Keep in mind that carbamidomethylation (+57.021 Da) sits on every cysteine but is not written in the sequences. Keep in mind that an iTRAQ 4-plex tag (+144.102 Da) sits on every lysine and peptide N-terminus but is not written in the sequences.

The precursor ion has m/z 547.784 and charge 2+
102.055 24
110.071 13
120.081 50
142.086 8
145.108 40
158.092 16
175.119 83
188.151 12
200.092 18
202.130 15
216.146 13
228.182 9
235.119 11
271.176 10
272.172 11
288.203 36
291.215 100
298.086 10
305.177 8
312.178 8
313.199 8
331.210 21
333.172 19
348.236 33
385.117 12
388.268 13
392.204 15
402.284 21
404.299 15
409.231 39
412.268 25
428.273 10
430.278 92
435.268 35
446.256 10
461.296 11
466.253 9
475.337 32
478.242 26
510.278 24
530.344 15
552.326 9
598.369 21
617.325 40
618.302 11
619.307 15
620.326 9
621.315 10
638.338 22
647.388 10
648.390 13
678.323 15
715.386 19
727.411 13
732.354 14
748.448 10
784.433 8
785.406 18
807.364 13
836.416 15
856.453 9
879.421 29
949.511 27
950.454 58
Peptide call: AFDAEELR (99%)
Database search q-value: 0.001
Organism: Mus musculus
Residues whose order the peaks leave open: A4-E5
Peak identities:
y(1): 175.119
imm F: 120.081
whole tag: 145.108
y(5): 617.325
y(2): 288.203
y(7): 879.421
b(3): 478.242
imm E: 102.055
y(1)-NH3: 158.092
b(5): 678.323
y(6): 732.354
b(1): 216.146
b(6): 807.364
a(1): 188.151
y(2)-NH3: 271.176

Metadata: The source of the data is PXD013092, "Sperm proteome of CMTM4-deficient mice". Sample from Mus musculus. Conditions of this sample: material: sperm; itraq mix: Cmtm4 knockout and wild type. The proteins had been digested by trypsin. MS/MS acquired on Q Exactive.